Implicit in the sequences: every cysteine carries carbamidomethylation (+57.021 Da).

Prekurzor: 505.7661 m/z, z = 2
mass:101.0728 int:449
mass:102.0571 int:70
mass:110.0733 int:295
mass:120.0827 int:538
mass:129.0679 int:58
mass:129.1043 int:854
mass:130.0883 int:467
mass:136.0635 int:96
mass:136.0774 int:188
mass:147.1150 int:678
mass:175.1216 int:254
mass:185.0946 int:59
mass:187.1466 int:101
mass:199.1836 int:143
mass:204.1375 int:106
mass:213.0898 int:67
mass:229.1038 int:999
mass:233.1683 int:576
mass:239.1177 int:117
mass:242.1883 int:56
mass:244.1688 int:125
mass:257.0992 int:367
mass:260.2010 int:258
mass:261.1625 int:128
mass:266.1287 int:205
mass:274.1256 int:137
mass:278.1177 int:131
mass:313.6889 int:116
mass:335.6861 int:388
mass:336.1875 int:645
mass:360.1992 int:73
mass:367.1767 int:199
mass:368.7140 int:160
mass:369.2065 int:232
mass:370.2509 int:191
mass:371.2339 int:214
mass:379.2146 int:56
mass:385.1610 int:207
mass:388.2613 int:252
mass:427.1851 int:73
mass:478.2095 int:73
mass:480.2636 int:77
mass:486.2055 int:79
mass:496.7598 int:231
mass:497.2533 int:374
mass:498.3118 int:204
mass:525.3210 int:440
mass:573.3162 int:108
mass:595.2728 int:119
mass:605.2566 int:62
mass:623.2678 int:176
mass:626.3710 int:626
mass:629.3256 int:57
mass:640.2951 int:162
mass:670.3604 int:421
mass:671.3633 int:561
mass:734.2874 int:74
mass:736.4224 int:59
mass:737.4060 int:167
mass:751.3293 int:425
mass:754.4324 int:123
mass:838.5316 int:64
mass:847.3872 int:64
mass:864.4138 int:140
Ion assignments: imm(Q) 101.0728 | imm(H) 110.0733 | y1-18 129.1043 | y1-17 130.0883 | y1 147.1150 | y2-18 242.1883 | y2 260.2010 | b2 274.1256 | y5(2+) 313.6889 | y6-18(2+) 360.1992 | int. THQ 367.1767 | y6(2+) 369.2065 | y3-18 370.2509 | y3-17 371.2339 | int. HQL 379.2146 | b3 385.1610 | y3 388.2613 | int. Q[-17.0265]THQ 478.2095 | int. THQL 480.2636 | b4 486.2055 | parent-18(2+) 496.7598 | parent-17(2+) 497.2533 | y4 525.3210 | a5 595.2728 | b5-18 605.2566 | b5 623.2678 | y5 626.3710 | y6 737.4060 | b6 751.3293 | b7-17 847.3872 | b7 864.4138
Assignment: CLQ[-17.0265]THQLK, 55%
Neutral mass: 1009.518 Da

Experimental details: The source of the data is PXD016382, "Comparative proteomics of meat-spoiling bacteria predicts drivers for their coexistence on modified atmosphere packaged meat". Digestion enzyme: trypsin. The measurements used Q Exactive HF-X as the mass spectrometer and HCD for fragmentation.